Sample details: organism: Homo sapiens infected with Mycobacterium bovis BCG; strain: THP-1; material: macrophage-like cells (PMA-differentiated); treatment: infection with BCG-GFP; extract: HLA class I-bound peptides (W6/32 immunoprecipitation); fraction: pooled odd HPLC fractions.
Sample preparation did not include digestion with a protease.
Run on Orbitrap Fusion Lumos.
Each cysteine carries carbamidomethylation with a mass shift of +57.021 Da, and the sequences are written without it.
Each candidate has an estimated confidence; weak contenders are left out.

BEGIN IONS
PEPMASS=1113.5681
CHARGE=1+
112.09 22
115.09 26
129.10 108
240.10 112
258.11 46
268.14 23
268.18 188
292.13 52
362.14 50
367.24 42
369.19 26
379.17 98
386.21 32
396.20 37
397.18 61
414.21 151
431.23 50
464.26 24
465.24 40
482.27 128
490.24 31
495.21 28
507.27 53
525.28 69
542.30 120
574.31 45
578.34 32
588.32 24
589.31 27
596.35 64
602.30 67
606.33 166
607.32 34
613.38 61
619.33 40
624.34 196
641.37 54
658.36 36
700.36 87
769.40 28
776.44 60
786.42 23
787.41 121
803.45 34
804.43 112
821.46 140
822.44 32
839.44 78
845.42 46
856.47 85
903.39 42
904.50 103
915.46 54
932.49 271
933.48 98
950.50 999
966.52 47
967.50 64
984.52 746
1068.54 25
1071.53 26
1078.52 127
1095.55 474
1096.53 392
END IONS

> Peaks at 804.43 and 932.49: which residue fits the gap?
The gap equals 128.06 and corresponds to glutamine (Q), which has a residue mass of 128.06.

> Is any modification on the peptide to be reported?
Modifications to report: none.

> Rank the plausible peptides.
1. EQRKVYQY	near certain, 99%

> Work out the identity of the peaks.
112.09 -> imm(R-NH3); 258.11 -> b2; 292.13 -> y2-H2O; 386.21 -> a3; 414.21 -> b3; 525.28 -> b4-NH3; 542.30 -> b4; 613.38 -> a5; 624.34 -> b5-NH3; 641.37 -> b5; 700.36 -> y5; 776.44 -> a6; 786.42 -> b6-H2O; 787.41 -> b6-NH3; 804.43 -> b6; 839.44 -> y6-NH3; 856.47 -> y6; 904.50 -> a7; 915.46 -> b7-NH3; 932.49 -> b7; 967.50 -> y7-NH3; 984.52 -> y7; 1095.55 -> parent-H2O; 1096.53 -> parent-NH3

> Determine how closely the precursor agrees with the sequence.
Expected m/z 1113.5687; deviation -0.6 ppm.

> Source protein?
Zinc finger E-box-binding homeobox 2 (ZEB2, O60315, Homo sapiens), residues 693 to 700.

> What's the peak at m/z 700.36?
m/z 700.36 corresponds to y5, i.e. the last 5 residues (KVYQY), charge 1+.